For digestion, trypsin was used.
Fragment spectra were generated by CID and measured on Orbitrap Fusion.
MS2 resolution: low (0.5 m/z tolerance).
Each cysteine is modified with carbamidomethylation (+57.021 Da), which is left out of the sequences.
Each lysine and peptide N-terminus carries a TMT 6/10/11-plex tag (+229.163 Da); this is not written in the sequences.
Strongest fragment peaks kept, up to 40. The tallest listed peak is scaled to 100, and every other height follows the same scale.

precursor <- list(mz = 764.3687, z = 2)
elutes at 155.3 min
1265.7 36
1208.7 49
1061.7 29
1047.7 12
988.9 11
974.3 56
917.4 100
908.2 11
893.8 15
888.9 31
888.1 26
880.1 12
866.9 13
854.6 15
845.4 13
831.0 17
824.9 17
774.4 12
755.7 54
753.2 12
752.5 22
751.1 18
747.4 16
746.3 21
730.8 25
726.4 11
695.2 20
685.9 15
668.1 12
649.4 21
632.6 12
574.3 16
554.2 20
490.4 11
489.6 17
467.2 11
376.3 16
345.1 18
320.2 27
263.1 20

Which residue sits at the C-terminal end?
Phenylalanine, written F.

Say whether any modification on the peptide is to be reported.
Negative.

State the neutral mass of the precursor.
The expression (m/z − 1.00728) × 2 evaluates to 1526.723 Da.

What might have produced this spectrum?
{"WTADAAESFGPF": 0.99}

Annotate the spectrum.
m/z 263.1: y2
m/z 320.2: y3
m/z 467.2: y4
m/z 554.2: y5
m/z 774.4: b5
m/z 845.4: b6
m/z 974.3: b7
m/z 1061.7: b8
m/z 1208.7: b9
m/z 1265.7: b10
m/z 746.3: a5
m/z 755.7: prec-H2O++

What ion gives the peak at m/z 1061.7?
The ion b8 accounts for m/z 1061.7: the first 8 residues (WTADAAES), charge 1+.

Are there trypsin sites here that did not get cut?
Zero missed sites.